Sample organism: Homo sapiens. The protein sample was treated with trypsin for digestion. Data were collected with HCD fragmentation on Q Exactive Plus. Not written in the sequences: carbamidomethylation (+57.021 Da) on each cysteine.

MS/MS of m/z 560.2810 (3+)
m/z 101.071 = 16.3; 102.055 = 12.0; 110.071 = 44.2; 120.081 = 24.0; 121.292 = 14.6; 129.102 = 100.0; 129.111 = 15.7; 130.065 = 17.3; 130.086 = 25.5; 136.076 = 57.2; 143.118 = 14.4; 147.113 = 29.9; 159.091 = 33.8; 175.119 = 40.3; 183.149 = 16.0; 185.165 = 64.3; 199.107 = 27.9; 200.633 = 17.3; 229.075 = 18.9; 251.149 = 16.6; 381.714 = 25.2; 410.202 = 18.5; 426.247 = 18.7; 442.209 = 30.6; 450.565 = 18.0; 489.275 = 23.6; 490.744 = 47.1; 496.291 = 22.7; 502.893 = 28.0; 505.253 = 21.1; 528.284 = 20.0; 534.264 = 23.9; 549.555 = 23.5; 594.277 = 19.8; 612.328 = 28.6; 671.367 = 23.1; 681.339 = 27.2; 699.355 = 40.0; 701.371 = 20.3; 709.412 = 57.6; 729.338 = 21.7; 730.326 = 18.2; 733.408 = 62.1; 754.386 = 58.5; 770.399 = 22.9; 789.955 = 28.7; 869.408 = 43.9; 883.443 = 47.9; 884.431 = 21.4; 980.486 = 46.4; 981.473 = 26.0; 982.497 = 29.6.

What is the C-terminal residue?
R (arginine).

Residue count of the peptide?
Length: 14 residues.

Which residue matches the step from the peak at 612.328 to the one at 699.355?
Taking the difference yields 87.027, in agreement with serine (S), residue mass 87.032.

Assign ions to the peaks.
175.119 (y1 +R) | 496.291 (y4 +AHL) | 754.386 (y6 +EE) | 883.443 (y7 +E) | 442.209 (y7++) | 980.486 (y8 +P) | 490.744 (y8++) | 534.264 (y9++ +S) | 426.247 (b4) | 612.328 (b5 +W) | 699.355 (b6 +S) | 681.339 (b6-H2O) | 129.111 (a1) | 671.367 (a6) | 102.055 (E immonium) | 110.071 (H immonium) | 159.091 (W immonium)

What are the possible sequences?
RAPTWSPEEEAHLR
Certainty: 99%

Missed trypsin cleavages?
Cleavage was missed after R1, for a total of 1.